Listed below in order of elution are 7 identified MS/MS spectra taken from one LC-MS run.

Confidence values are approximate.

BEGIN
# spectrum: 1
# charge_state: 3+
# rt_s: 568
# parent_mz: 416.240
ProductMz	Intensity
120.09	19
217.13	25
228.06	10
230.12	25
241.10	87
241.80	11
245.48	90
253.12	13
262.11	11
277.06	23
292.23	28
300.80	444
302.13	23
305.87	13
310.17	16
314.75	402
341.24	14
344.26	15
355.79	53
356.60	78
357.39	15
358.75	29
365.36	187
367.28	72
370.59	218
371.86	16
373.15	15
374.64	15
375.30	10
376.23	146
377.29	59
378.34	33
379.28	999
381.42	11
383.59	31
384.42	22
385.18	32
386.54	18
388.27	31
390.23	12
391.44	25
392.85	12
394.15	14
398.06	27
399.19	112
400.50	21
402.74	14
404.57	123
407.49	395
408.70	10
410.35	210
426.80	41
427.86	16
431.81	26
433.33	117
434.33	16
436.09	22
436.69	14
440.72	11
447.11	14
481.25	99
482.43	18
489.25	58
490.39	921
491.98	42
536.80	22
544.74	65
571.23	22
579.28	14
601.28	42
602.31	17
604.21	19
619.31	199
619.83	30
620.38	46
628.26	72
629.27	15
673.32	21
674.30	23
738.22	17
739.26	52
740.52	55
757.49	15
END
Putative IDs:
  [+229.1629]-HNFEGGK[+229.1629] [confident, 99%]
Peak labels: 376.23 [y1 +K[+229.1629]] | 433.33 [y2 +G] | 490.39 [y3 +G] | 619.31 [y4 +E] | 367.28 [b1 +[+229.1629]-H] | 481.25 [b2 +N] | 241.10 [b2++] | 628.26 [b3 +F] | 314.75 [b3++] | 379.28 [b4++ +E] | 407.49 [b5++ +G] | 370.59 [b4-H2O++ or b4-NH3++] | 399.19 [b5-NH3++ or b5-H2O++] | 410.35 [prec-H2O+++] | 434.33 [y2 isotope] | 482.43 [b2 isotope] | 629.27 [b3 isotope]

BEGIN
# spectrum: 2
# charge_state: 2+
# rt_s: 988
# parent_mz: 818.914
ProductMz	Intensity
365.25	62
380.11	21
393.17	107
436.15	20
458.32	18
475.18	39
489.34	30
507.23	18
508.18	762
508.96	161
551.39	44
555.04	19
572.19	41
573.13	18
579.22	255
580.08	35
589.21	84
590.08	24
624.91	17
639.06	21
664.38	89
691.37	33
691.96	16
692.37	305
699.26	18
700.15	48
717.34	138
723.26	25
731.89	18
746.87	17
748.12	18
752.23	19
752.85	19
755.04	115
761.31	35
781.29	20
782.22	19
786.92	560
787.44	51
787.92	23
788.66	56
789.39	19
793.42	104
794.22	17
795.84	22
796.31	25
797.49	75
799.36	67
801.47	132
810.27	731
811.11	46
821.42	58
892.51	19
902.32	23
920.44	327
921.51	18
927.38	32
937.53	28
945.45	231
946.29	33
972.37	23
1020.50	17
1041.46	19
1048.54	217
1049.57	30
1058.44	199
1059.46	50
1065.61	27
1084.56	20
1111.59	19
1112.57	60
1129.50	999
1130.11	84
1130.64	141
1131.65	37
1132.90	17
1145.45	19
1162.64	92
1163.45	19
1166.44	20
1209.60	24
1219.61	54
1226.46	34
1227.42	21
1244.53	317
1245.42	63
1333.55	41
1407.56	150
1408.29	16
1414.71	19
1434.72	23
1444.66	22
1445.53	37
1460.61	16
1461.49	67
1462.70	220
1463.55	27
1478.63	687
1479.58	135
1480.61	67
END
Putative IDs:
  [+229.1629]-YDALEVQNGNER [confident, 99%]
Peak labels: 475.18 [y4] | 589.21 [y5 +N] | 717.34 [y6 +Q] | 945.45 [y8 +EV] | 1058.44 [y9 +L] | 1129.50 [y10 +A] | 1244.53 [y11 +D] | 393.17 [b1 +[+229.1629]-Y] | 508.18 [b2 +D] | 579.22 [b3 +A] | 692.37 [b4 +L] | 821.42 [b5 +E] | 920.44 [b6 +V] | 1048.54 [b7 +Q] | 1162.64 [b8 +N] | 1219.61 [b9 +G] | 1333.55 [b10 +N] | 1462.70 [b11 +E] | 572.19 [y5-NH3] | 799.36 [y7-NH3] | 927.38 [y8-H2O] | 1112.57 [y10-NH3] | 1226.46 [y11-H2O] | 1444.66 [b11-H2O] | 1445.53 [b11-NH3] | 365.25 [a1] | 551.39 [a3] | 664.38 [a4] | 793.42 [a5] | 810.27 [prec-H2O++] | 573.13 [y5-NH3 isotope] | 580.08 [b3 isotope] | 590.08 [y5 isotope] | 921.51 [b6 isotope] | 946.29 [y8 isotope] | 1049.57 [b7 isotope] | 1059.46 [y9 isotope] | 1163.45 [b8 isotope] | 1245.42 [y11 isotope] | 1463.55 [b11 isotope]

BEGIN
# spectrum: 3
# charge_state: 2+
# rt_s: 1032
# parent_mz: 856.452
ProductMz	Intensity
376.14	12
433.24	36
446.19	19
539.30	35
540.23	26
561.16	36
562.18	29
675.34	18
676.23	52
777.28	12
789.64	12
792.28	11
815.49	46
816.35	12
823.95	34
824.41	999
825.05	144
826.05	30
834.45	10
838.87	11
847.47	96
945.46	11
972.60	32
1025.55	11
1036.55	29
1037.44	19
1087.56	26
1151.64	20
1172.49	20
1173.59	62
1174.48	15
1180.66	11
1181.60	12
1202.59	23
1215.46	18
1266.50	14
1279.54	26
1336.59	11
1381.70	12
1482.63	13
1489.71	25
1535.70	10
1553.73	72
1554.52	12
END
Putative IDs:
  [+229.1629]-TDDDM[+15.9949]TIIEGK[+229.1629] [fairly confident, 90%]
Peak labels: 433.24 [y2 +GK[+229.1629]] | 675.34 [y4 +IE] | 1036.55 [y7 +M[+15.9949]TI] | 446.19 [b2 +[+229.1629]-TD] | 561.16 [b3 +D] | 676.23 [b4 +D] | 1279.54 [b9] | 1336.59 [b10 +G] | 847.47 [prec-H2O++]

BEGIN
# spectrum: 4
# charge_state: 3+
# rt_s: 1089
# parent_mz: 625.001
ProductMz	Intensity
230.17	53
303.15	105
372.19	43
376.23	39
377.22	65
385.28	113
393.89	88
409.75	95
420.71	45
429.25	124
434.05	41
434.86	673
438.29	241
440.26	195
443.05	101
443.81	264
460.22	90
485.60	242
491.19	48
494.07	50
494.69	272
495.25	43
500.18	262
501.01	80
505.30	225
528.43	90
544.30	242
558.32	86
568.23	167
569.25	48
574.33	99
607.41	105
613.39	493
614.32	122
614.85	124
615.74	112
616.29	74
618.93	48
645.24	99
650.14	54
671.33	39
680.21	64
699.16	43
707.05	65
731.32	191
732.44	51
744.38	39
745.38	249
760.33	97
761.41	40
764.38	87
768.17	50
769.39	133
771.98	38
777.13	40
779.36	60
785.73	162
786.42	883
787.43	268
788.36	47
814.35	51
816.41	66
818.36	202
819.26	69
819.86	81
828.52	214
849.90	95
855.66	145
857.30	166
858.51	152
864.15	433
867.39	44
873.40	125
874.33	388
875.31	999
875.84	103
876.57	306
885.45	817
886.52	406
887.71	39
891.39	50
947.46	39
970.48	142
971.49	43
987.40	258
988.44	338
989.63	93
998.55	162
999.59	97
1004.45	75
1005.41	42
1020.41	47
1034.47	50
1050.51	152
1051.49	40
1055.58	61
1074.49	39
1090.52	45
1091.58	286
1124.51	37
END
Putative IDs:
  [+229.1629]-AALEGDVLGSYQHGAR [confident, 99%]
Peak labels: 303.15 [y3 +GAR] | 440.26 [y4 +H] | 568.23 [y5 +Q] | 731.32 [y6 +Y] | 818.36 [y7 +S] | 409.75 [y7++] | 875.31 [y8 +G] | 438.29 [y8++] | 988.44 [y9 +L] | 494.69 [y9++] | 544.30 [y10++ +V] | 372.19 [b2 +[+229.1629]-AA] | 671.33 [b5 +LEG] | 786.42 [b6 +D] | 885.45 [b7 +V] | 998.55 [b8 +L] | 1055.58 [b9 +G] | 528.43 [b9++] | 814.35 [b14++] | 849.90 [b15++ +A] | 569.25 [y5 isotope] | 732.44 [y6 isotope] | 787.43 [b6 isotope] | 819.26 [y7 isotope] | 886.52 [b7 isotope] | 989.63 [y9 isotope] | 999.59 [b8 isotope]

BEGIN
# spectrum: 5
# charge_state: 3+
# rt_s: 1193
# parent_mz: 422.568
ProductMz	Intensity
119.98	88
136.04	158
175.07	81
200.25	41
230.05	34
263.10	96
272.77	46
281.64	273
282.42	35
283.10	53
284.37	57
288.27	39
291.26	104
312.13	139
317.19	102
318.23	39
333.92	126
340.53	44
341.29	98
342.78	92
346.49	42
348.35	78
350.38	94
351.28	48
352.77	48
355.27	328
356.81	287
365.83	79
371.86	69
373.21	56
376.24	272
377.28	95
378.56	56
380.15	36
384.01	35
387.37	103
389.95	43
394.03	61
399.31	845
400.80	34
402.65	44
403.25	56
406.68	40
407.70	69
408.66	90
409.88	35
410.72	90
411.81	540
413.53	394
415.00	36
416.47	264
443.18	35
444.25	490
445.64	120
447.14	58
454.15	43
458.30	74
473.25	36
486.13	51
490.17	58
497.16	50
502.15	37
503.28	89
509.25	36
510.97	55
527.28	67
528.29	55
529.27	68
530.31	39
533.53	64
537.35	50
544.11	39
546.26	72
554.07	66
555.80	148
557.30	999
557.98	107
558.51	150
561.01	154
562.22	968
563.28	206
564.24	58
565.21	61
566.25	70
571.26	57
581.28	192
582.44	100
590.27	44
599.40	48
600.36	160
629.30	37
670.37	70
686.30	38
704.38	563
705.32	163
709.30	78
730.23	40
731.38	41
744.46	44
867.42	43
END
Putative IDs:
  [+229.1629]-VDIFYSHR [confident, 99%]
Peak labels: 175.07 [y1 +R] | 312.13 [y2 +H] | 399.31 [y3 +S] | 562.22 [y4 +Y] | 281.64 [y4++] | 709.30 [y5 +F] | 355.27 [y5++] | 411.81 [y6++ +I] | 444.25 [b2 +[+229.1629]-VD] | 557.30 [b3 +I] | 704.38 [b4 +F] | 867.42 [b5 +Y] | 546.26 [b7++ +SH] | 119.98 [imm. F] | 136.04 [imm. Y] | 563.28 [y4 isotope] | 705.32 [b4 isotope]

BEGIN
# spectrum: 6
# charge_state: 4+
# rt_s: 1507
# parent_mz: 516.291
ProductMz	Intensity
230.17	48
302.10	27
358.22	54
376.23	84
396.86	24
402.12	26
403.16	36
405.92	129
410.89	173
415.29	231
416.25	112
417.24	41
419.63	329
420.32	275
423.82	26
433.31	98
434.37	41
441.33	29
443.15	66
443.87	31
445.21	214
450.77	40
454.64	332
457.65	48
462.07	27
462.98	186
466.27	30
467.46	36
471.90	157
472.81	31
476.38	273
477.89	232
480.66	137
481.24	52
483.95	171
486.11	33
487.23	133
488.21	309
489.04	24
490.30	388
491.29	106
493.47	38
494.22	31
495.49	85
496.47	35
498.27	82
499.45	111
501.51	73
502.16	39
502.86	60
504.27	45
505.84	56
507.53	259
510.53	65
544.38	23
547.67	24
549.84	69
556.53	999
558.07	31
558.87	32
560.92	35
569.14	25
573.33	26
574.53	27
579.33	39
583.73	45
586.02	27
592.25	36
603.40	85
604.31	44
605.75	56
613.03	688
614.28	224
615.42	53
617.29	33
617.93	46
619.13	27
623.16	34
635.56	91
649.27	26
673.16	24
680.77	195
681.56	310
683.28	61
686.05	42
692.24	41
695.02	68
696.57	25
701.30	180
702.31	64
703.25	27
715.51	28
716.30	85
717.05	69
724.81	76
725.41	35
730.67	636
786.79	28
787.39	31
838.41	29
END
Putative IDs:
  [+229.1629]-GEVVSHIASDNVLGGK[+229.1629] with a sodium ion in place of a proton (+21.982 Da); the site is not settled [fairly confident, 90%]
Peak labels: 376.23 [y1 +K[+229.1629]] | 433.31 [y2 +G] | 490.30 [y3 +G] | 603.40 [y4 +L] | 556.53 [y9++] | 613.03 [y10++ +I] | 681.56 [y11++ +H] | 454.64 [y11+++] | 483.95 [y12+++ +S] | 614.28 [b4] | 701.30 [b5 +S] | 838.41 [b6 +H] | 419.63 [b6++] | 476.38 [b7++ +I] | 680.77 [b11++] | 730.67 [b12++ +V] | 415.29 [y2-H2O] | 487.23 [a3] | 491.29 [y3 isotope] | 604.31 [y4 isotope] | 615.42 [b4 isotope]

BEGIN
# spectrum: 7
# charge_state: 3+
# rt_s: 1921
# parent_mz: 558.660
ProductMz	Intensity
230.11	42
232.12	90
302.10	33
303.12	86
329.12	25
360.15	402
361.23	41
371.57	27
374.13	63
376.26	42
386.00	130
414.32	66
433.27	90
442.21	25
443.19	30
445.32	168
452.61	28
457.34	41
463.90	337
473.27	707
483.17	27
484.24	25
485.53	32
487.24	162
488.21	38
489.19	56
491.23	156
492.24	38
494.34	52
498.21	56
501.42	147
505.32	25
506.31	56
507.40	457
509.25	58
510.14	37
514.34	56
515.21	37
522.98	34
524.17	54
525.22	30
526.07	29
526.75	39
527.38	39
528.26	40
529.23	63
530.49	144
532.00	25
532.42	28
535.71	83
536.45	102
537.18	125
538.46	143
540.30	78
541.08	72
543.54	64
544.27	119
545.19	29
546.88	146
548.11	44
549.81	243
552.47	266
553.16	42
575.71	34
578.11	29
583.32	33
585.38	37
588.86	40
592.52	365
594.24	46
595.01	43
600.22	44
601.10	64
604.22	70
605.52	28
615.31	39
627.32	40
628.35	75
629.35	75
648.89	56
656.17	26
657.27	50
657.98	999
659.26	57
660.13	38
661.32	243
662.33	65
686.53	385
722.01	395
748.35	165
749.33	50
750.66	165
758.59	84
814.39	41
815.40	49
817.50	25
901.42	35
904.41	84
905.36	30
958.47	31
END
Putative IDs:
  K[+229.1629]GEILGVSGLMGAGR [confident, 98%]
Peak labels: 232.12 [y2 +GR] | 303.12 [y3 +A] | 360.15 [y4 +G] | 491.23 [y5 +M] | 604.22 [y6 +L] | 661.32 [y7 +G] | 748.35 [y8 +S] | 904.41 [y10 +GV] | 544.27 [b3 +K[+229.1629]GE] | 386.00 [b5++ +IL] | 463.90 [b7++ +GV] | 507.40 [b8++ +S] | 535.71 [b9++ +G] | 592.52 [b10++ +L] | 657.98 [b11++ +M] | 686.53 [b12++ +G] | 722.01 [b13++ +A] | 750.66 [b14++ +G] | 473.27 [y5-H2O] | 361.23 [y4 isotope] | 492.24 [y5 isotope] | 545.19 [b3 isotope] | 662.33 [y7 isotope] | 749.33 [y8 isotope] | 905.36 [y10 isotope]

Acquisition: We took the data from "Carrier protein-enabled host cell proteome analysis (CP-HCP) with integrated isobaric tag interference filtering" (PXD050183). Biological source: Escherichia coli. Sample details: strain: DH5-alpha; material: cell lysate digest; medium: LB broth. Proteins were digested with trypsin. Note that the data were acquired on Orbitrap Fusion with CID fragmentation. Low-resolution MS/MS; allow 0.5 m/z on fragment masses.